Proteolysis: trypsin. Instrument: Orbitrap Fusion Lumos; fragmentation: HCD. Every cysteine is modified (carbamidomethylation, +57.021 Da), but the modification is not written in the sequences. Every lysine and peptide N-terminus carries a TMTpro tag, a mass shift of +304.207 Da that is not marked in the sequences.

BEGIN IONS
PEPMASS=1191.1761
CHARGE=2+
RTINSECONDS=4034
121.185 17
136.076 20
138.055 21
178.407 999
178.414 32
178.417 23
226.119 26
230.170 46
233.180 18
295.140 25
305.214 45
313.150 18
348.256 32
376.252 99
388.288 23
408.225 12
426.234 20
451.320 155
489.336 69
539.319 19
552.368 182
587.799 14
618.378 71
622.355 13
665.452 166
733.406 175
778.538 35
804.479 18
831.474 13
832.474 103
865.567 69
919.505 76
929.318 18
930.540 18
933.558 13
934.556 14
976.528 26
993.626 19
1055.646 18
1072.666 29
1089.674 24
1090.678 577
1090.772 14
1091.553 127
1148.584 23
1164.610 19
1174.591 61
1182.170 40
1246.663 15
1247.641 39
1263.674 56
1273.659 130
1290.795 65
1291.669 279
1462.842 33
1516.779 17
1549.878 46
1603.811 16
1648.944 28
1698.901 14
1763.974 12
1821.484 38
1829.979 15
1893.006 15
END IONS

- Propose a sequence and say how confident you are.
  - AIEDVSGDTVPQSILTK [0.99]

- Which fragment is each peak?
    226.119 int PQ
  295.140 int PQS-H2O
  305.214 whole tag
  313.150 int PQS
  348.256 a1
  376.252 b1
  426.234 int TVPQ
  451.320 y1
  489.336 b2
  539.319 int PQSIL
  552.368 y2
  618.378 b3
  665.452 y3
  733.406 b4
  778.538 y4
  804.479 a5
  832.474 b5
  865.567 y5
  919.505 b6
  976.528 b7
  993.626 y6
  1072.666 y7-H2O
  1090.678 y7
  1091.553 b8
  1174.591 b9-H2O
  1182.170 parent-H2O++
  1263.674 a10
  1273.659 b10-H2O
  1290.795 y9
  1291.669 b10
  1462.842 y11
  1516.779 b12
  1549.878 y12
  1603.811 b13
  1648.944 y13
  1698.901 b14-H2O
  1763.974 y14
  1829.979 b15
  1893.006 y15

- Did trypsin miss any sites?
  Missed sites: 0.

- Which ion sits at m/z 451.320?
  m/z 451.320 is y1: the last residue (K), charge 1+.